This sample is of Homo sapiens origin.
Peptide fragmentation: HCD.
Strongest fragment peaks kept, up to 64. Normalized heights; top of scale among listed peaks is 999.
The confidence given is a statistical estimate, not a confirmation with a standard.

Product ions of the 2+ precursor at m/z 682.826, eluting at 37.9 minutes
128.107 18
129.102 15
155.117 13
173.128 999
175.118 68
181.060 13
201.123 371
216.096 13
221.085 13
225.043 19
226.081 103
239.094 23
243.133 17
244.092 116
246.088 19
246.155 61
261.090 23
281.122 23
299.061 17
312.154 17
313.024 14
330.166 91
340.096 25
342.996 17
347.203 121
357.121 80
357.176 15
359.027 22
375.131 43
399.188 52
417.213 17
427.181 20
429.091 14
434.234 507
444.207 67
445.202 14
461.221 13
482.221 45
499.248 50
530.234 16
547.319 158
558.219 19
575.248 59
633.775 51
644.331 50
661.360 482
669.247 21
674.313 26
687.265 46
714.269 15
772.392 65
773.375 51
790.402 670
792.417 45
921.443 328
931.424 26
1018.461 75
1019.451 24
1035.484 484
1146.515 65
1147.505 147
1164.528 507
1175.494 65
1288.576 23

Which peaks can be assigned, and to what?
173.128 [a2], 175.118 [y1], 201.123 [b2], 216.096 [int(EN-CO)], 226.081 [int(EN-H2O)], 243.133 [int(IE)], 244.092 [int(EN)], 246.088 [int(NM)], 246.155 [y2], 261.090 [int(ME)], 312.154 [b3-H2O], 330.166 [b3], 347.203 [y3], 357.121 [int(ENM-H2O)], 357.176 [int(IEN)], 375.131 [int(ENM)], 427.181 [b4-NH3], 434.234 [y4], 444.207 [b4], 461.221 [y8++], 547.319 [y5], 558.219 [b5-NH3], 575.248 [b5], 644.331 [y6-NH3], 661.360 [y6], 674.313 [prec-NH3++], 687.265 [b6-NH3], 772.392 [y7-H2O], 773.375 [y7-NH3], 790.402 [y7], 921.443 [y8], 931.424 [b8], 1035.484 [y9], 1146.515 [y10-H2O], 1147.505 [y10-NH3], 1164.528 [y10]

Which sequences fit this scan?
1) SIENMENISTAR [0.99]

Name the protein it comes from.
RUN domain-containing protein 3A (RUNDC3A, Q59EK9), residues 111 to 122.

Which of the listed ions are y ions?
y1, y2, y3, y4, y5, y6, y7, y8, y9 and y10.

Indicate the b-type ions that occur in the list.
b2, b3, b4, b5 and b8.

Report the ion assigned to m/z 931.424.
m/z 931.424 represents b8, namely the first 8 residues (SIENMENI), charge 1+.